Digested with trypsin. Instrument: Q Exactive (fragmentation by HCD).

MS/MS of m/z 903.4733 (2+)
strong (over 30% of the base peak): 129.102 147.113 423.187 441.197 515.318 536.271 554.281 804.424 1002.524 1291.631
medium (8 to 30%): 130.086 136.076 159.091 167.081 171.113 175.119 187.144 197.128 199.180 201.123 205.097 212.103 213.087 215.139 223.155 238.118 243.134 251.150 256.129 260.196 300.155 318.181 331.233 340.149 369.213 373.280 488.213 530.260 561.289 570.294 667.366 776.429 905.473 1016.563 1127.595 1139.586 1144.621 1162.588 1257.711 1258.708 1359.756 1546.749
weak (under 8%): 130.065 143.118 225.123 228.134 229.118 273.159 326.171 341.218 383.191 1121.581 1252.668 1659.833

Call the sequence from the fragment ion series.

Neutral mass 1804.932 Da (precursor m/z 903.4733, 2+).

y series | from C-terminus | start H2O + H+ (19.018):
y1 147.113: +128.095 = K
y2 260.196: +113.083 = L/I
y3 331.233: +71.037 = A
y5 515.318: +184.085 = a gap, perhaps P + S
y ion 905.473: +390.155 = residues left unassigned
y ion 1002.524: +97.051 = P
y ion 1139.586: +137.062 = H
y ion 1252.668: +113.082 = L/I
From: last y ion; to: whole peptide (MH+); difference: 553.27 = residues left unassigned

b-ion series, N-terminus onward, starting at 1.007 (a proton):
b ion 225.123: +224.116 = residues left unassigned
b ion 340.149: +115.026 = D
b ion 441.197: +101.048 = T
b ion 554.281: +113.084 = L/I
b ion 667.366: +113.085 = L/I
b ion 804.424: +137.058 = H
b ion 1162.588: +358.164 = residues left unassigned
b ion 1291.631: +129.043 = E
b ion 1546.749: +255.118 = residues left unassigned
b ion 1659.833: +113.084 = L/I
Final b -> MH+ less water: 128.10 = K

Across the two ladders, b 1162.588 to the complement of y 905.473: 261.11 = a gap, perhaps F + N

So far the sequence reads {224.116}DTLLHP{261.11}E{184.085}ALK, with masses in place of the unread parts. L is written for L/I.

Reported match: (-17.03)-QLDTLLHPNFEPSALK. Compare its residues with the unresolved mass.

The gap of 224.116 is (-17.03)-QL, calculated 224.116.
The gap of 261.11 is NF, calculated 261.111.
The gap of 184.085 is PS, calculated 184.085.
Total: 1804.936 Da calculated, 1804.932 Da from the precursor.

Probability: 99%
Ion assignments: y1-H2O (129.102), y1-NH3 (130.086), y1 (147.113), TL-CO internal (187.144), a2 (197.128), LD-CO internal (201.123), PN internal (212.103), TL internal (215.139), LH-CO internal (223.155), b2 (225.123), LD internal (229.118), PSA-H2O internal (238.118), LH internal (251.150), PSA internal (256.129), y2 (260.196), y3 (331.233), b3 (340.149), PSAL internal (369.213), b4-H2O (423.187), b4 (441.197), PNFE internal (488.213), y5 (515.318), b5-H2O (536.271), b5 (554.281), y10-H2O 2+ (561.289), y10 2+ (570.294), b6 (667.366), a7 (776.429), b7 (804.424), y8 (905.473), y9 (1002.524), y10-H2O (1121.581), y10 (1139.586), b10 (1162.588), y11 (1252.668), b11 (1291.631), b14 (1546.749), b15 (1659.833)